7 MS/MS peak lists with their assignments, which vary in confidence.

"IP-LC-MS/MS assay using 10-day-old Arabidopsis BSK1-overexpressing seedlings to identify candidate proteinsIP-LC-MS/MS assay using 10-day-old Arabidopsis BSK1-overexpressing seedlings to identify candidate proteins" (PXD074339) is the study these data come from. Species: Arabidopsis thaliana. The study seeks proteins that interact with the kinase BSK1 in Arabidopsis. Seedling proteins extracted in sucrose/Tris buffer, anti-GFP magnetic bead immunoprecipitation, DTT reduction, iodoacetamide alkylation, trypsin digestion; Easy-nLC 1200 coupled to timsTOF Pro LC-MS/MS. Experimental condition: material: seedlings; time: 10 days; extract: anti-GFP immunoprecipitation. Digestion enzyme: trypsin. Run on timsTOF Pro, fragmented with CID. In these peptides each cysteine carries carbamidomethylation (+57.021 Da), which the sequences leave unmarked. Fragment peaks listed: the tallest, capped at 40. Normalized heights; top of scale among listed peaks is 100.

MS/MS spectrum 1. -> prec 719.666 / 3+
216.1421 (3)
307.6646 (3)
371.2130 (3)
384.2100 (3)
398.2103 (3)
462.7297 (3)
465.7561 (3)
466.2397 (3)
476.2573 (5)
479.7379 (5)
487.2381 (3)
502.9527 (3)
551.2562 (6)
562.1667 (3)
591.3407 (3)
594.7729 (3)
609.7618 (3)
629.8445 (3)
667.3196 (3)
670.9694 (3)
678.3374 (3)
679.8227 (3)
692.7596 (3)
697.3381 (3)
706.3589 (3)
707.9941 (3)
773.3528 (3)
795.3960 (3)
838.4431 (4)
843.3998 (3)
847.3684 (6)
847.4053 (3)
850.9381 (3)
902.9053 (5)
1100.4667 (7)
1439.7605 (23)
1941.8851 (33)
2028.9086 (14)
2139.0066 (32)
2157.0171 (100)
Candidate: KSHLDDVYVEDDQHDSVR (confidence 0.90)
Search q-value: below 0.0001
Labelled peaks: 1941.8851 is y16; 2028.9086 is y17; 1100.4667 is y9; 479.7379 is b8^2; 476.2573 is y4; 902.9053 is y15^2; 795.3960 is b7; 398.2103 is b7^2; 678.3374 is b6-H2O

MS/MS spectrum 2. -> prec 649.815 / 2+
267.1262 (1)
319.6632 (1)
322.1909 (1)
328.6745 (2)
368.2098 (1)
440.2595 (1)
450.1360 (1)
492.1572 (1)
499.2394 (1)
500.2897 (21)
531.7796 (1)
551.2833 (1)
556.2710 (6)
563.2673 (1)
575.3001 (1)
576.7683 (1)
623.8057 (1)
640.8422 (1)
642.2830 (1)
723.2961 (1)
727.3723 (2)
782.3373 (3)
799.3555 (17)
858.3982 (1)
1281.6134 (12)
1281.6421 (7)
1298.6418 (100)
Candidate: RFHDQDPEVR (confidence 0.90)
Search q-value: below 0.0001
Labelled peaks: 500.2897 is y4; 799.3555 is b6; 556.2710 is b4; 858.3982 is y7

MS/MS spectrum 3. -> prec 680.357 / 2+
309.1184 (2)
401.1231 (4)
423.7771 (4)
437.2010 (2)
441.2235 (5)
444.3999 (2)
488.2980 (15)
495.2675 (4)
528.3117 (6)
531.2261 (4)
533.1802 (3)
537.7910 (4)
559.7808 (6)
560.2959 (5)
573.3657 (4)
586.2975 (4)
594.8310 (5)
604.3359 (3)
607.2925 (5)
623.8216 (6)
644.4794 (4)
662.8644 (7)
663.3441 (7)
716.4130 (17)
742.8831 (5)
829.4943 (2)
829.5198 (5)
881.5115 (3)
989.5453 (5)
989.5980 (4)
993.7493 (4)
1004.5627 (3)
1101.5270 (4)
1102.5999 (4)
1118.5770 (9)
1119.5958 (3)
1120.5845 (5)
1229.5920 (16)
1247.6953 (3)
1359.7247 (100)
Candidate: IQECIIDKNAR (confidence 0.99)
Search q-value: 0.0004
Labelled peaks: 1359.7247 is precursor; 716.4130 is y6; 1229.5920 is y10-NH3; 488.2980 is y4; 1118.5770 is y9; 623.8216 is y10^2; 559.7808 is y9^2; 989.5453 is y8; 1101.5270 is y9-NH3; 586.2975 is y5-NH3; 495.2675 is y8^2; 531.2261 is b4; 829.4943 is y7

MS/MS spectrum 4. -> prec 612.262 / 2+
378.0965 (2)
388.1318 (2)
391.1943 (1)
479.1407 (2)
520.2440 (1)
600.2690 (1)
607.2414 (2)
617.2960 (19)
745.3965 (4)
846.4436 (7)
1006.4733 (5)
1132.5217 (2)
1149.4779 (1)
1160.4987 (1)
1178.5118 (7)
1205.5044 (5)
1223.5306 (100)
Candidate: GEGFDTPTDER (confidence 0.60); something unlisted (confidence 0.40)
Labelled peaks: 617.2960 is y5; 607.2414 is b6; 600.2690 is y5-NH3; 520.2440 is y4; 1149.4779 is y10-NH3

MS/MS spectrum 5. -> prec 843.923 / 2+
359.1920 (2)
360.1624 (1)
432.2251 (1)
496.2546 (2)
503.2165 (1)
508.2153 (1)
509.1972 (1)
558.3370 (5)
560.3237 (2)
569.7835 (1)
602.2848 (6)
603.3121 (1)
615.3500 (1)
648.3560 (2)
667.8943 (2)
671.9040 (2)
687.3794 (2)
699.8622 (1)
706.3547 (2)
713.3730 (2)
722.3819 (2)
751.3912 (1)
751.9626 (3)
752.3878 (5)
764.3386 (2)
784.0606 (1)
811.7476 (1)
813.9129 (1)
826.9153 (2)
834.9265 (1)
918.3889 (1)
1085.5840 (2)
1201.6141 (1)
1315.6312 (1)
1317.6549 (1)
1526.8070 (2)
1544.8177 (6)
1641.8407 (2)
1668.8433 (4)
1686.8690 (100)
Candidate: AATKDDPEWLKEQR (confidence 0.90)
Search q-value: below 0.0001
Labelled peaks: 1686.8690 is precursor; 602.2848 is b6; 560.3237 is y4; 713.3730 is y11-H2O^2; 722.3819 is y11^2; 1085.5840 is y8; 432.2251 is y3; 1315.6312 is y10; 834.9265 is precursor-H2O^2

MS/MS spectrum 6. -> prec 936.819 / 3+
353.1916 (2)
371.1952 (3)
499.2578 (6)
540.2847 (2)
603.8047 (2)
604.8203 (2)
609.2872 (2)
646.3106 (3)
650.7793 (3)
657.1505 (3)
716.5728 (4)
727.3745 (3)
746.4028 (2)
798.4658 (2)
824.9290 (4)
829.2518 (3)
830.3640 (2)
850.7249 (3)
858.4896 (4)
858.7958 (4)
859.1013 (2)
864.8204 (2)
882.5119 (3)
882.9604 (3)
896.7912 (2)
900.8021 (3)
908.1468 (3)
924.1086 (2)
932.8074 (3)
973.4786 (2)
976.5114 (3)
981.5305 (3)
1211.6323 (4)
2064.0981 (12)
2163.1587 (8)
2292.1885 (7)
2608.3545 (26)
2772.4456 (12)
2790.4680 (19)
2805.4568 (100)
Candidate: SLSTQEVITALTFTTNKTSYGPYGTK (confidence 0.60); something unlisted (confidence 0.40)
Labelled peaks: 2608.3545 is y24; 2064.0981 is y19; 2163.1587 is y20; 2292.1885 is y21; 499.2578 is b5-H2O; 727.3745 is b7-H2O; 646.3106 is b6; 371.1952 is b4-H2O; 973.4786 is y9

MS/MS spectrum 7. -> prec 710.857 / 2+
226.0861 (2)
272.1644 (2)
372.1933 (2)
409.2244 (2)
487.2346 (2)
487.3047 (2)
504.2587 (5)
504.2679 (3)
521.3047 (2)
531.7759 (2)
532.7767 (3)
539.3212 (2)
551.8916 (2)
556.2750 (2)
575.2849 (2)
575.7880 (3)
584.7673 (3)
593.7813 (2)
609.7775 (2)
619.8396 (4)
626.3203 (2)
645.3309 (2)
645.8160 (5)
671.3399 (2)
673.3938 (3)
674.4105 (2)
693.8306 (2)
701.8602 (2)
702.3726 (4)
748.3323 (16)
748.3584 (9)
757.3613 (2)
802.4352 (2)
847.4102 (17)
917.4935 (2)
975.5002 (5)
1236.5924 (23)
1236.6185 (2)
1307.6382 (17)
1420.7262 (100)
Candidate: LASSSKVEDNQSR (confidence 0.99)
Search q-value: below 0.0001
Labelled peaks: 1420.7262 is precursor; 1236.5924 is y11; 1307.6382 is y12; 847.4102 is y7; 748.3323 is y6; 645.8160 is y12-NH3^2; 504.2587 is y4; 975.5002 is y8; 673.3938 is b7; 531.7759 is y9^2; 701.8602 is precursor-H2O^2; 575.2849 is y10^2; 272.1644 is b3; 802.4352 is b8; 487.2346 is y4-NH3